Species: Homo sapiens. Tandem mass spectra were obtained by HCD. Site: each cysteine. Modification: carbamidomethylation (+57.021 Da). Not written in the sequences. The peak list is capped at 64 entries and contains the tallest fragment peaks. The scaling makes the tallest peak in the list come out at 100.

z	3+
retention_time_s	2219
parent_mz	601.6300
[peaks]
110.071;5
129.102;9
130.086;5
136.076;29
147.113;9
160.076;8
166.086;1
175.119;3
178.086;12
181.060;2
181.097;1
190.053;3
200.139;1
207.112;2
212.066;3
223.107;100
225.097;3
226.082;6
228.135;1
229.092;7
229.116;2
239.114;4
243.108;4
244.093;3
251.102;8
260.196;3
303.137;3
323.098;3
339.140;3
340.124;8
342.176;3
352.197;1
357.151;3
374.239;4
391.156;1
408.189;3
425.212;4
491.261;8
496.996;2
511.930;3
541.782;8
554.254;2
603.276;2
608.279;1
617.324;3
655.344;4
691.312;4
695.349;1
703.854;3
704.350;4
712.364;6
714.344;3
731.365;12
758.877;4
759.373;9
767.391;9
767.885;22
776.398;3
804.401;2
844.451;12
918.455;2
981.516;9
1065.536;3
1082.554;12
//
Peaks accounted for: [(147.113, "y1"), (260.196, "y2"), (374.239, "y3"), (617.324, "y5"), (731.365, "y6"), (844.451, "y7"), (981.516, "y8"), (491.261, "y8++"), (1082.554, "y9"), (541.782, "y9++"), (655.344, "y11++"), (712.364, "y12++"), (776.398, "y13++"), (251.102, "b2"), (129.102, "y1-H2O"), (130.086, "y1-NH3"), (714.344, "y6-NH3"), (1065.536, "y9-NH3"), (703.854, "y12-NH3++"), (767.391, "y13-H2O++"), (767.885, "y13-NH3++"), (223.107, "a2"), (200.139, "int(NI-CO)"), (226.082, "int(NE-H2O)"), (228.135, "int(NI)"), (229.092, "int(NN)"), (239.114, "int(TH)"), (243.108, "int(QN)"), (244.093, "int(NE)"), (342.176, "int(NNI)"), (352.197, "int(ITH)"), (357.151, "int(QNN)"), (110.071, "immonium H"), (136.076, "immonium Y"), (704.350, "y12-NH3++ 13C")]
Top hit: SYQNNITHLNNENLK as its M+1 isotope
Conf.: fairly high
Modifications: none
Precursor neutral mass: 1801.868 Da (M+1 peak)
Order not fixed by the main ion series: S1-Y2, N5-I6, N11-E12